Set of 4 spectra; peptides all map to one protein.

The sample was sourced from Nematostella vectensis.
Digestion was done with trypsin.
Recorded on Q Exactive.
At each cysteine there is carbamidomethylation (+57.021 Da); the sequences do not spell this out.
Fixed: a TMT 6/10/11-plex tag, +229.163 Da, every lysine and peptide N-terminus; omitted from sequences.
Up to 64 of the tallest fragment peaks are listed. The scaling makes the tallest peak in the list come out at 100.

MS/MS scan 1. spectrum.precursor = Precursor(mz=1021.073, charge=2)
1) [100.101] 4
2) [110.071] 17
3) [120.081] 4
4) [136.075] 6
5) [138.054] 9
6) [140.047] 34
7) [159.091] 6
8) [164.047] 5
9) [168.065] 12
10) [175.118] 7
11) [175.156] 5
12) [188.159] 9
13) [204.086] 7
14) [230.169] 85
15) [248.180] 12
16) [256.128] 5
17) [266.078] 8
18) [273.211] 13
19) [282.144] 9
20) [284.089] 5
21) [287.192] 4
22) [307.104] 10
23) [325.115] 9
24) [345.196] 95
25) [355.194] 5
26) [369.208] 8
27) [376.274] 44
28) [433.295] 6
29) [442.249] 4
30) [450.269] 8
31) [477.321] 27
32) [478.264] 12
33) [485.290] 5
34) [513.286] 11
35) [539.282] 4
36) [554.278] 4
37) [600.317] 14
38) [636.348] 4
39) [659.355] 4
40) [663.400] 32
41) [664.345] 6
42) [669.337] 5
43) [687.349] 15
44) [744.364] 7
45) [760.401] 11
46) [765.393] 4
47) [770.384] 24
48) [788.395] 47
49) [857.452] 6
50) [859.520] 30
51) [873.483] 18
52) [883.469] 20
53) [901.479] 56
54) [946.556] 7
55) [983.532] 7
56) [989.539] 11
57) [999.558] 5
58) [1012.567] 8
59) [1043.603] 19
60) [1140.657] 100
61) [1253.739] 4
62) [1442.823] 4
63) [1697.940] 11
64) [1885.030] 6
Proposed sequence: DPASSTLPPSPVWTK (prob. 99%)
Assigned peaks: y8 (1140.657) | b1 (345.196) | intact tag (230.169) | b7 (901.479) | b6 (788.395) | y1 (376.274) | y3 (663.400) | y5 (859.520) | y2 (477.321) | b6-18 (770.384) | b7-18 (883.469) | y7 (1043.603) | a7 (873.483) | b5 (687.349) | b4 (600.317) | internal PPSPV (478.264) | a6 (760.401) | b3 (513.286) | internal PPS (282.144) | y6 (946.556) | Imm-W (159.091) | internal PPSPVW (664.345) | a3 (485.290) | b5-18 (669.337) | internal PAS (256.128) | y9 (1253.739) | a5 (659.355) | b2 (442.249)

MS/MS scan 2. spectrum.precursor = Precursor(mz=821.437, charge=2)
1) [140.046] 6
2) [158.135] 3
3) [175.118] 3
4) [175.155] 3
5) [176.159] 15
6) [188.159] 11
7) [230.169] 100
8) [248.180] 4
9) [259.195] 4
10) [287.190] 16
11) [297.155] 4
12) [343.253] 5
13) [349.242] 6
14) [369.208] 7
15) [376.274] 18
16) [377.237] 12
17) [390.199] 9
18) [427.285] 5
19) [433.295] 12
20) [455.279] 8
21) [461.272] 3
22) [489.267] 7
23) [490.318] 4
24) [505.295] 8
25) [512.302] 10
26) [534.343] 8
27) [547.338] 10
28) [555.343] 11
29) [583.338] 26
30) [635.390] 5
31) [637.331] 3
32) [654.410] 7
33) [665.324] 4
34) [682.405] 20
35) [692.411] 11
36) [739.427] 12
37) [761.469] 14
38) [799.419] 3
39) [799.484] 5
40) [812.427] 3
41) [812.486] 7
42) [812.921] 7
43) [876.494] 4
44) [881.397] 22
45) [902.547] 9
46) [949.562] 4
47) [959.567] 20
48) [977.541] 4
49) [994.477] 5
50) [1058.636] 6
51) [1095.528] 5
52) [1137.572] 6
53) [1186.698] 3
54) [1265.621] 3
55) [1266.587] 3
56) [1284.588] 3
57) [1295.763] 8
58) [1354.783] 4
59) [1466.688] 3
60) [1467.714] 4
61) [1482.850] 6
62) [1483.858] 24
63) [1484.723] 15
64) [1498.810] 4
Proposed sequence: FQCTDLTGNK (prob. 99%)
Assigned peaks: intact tag (230.169) | b5 (881.397) | y1 (376.274) | y5 (761.469) | b1 (377.237) | y3 (547.338) | b2 (505.295) | precursor-17(2+) (812.921) | a1 (349.242) | y8 (1137.572) | b7 (1095.528) | b6 (994.477) | y7 (977.541) | y6 (876.494) | b3 (665.324) | y2 (490.318) | precursor-18(2+) (812.427) | y9 (1265.621) | b9 (1266.587) | a3 (637.331)

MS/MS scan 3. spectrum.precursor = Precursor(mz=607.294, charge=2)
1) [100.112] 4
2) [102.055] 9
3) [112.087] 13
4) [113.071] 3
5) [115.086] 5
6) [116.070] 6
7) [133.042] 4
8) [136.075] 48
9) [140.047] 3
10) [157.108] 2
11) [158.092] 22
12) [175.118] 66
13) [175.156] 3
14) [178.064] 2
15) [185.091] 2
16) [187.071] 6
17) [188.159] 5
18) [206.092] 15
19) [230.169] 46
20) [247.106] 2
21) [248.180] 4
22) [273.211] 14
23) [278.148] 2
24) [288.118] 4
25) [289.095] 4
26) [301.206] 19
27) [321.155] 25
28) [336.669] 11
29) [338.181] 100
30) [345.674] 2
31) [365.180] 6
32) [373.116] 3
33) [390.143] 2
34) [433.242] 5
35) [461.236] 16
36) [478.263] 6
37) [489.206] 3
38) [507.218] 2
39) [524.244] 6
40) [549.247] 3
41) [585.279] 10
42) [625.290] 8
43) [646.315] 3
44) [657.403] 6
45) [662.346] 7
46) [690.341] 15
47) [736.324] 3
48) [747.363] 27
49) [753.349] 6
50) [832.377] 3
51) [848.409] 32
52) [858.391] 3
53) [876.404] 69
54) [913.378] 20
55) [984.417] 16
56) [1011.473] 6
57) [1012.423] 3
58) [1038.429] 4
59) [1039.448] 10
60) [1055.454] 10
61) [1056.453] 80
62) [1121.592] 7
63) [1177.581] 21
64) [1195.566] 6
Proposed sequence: ACQTGEYR (prob. 99%)
Assigned peaks: y2 (338.181) | b6 (876.404) | y1 (175.118) | Imm-Y (136.075) | intact tag (230.169) | a6 (848.409) | b5 (747.363) | y2-17 (321.155) | y1-17 (158.092) | y7 (913.378) | b1 (301.206) | b2 (461.236) | b4 (690.341) | a1 (273.211) | Imm-R-17 (112.087) | Imm-E (102.055) | y5 (625.290) | a4 (662.346) | y6 (753.349) | y4 (524.244) | internal GE (187.071) | a2 (433.242) | Imm-C(cam) (133.042) | internal CQ (289.095) | internal TGE (288.118) | y6-17 (736.324) | b6-18 (858.391) | y1-18 (157.108) | internal CQT (390.143) | y4-17 (507.218)

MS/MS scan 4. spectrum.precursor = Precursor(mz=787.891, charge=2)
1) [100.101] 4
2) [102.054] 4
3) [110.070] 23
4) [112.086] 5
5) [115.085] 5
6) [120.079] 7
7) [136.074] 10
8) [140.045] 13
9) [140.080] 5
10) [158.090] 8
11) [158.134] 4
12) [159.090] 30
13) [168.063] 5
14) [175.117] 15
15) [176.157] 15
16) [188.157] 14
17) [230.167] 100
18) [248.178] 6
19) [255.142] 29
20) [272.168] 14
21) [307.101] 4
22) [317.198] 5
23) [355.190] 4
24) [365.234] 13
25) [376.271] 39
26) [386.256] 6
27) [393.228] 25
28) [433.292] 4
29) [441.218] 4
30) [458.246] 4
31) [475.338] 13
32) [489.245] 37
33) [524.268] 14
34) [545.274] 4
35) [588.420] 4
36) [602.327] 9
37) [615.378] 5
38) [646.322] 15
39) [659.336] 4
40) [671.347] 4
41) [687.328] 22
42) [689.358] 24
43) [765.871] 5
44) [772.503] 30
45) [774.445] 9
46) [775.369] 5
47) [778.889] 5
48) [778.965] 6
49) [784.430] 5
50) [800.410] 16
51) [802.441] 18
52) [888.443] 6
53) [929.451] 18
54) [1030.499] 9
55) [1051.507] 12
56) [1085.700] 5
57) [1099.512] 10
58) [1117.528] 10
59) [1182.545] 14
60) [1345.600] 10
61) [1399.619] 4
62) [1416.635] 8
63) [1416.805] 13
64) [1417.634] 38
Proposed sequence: YMYIETSWPR (prob. 99%)
Assigned peaks: intact tag (230.167) | Imm-W (159.090) | y2-17 (255.142) | b1 (393.228) | b3 (687.328) | b5 (929.451) | b4 (800.410) | y1 (175.117) | y5 (646.322) | y9 (1182.545) | b2 (524.268) | y2 (272.168) | a1 (365.234) | y8 (1051.507) | Imm-Y (136.074) | b7 (1117.528) | b7-18 (1099.512) | b6 (1030.499) | y1-17 (158.090) | y7 (888.443) | y6 (775.369) | Imm-R-17 (112.086) | precursor-18(2+) (778.889) | Imm-E (102.054) | y3 (458.246) | a3 (659.336) | y4 (545.274) | y3-17 (441.218)

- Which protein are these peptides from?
  MAM and LDL-receptor class A domain-containing protein (NEMVEDRAFT_v1g239043, A7RL31).